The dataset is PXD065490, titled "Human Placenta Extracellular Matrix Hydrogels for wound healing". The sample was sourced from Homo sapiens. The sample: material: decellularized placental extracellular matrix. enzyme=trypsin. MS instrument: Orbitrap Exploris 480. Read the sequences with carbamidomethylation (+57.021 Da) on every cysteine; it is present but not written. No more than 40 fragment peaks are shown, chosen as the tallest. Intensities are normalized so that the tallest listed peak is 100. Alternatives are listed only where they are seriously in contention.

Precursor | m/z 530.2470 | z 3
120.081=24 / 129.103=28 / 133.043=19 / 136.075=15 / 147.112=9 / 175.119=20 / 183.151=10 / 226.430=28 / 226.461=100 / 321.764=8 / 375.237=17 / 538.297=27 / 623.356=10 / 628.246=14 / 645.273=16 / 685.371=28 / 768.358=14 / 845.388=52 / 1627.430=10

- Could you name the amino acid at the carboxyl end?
  Arginine (R).

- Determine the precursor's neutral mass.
  1587.719 Da. Working: subtract the proton mass 1.00728 from the m/z, then multiply by 3.

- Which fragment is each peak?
    175.12 y1
  375.24 y3
  538.30 y4
  685.37 y5
  845.39 y6
  645.27 b5
  628.25 b5-17
  120.08 imm. F
  133.04 imm. C(cam)
  136.08 imm. Y

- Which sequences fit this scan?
  QCLNEVCFYSLR, 99%

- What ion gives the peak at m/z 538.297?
  m/z 538.297 is assigned as y4, that is, the last 4 residues (YSLR), charge 1+.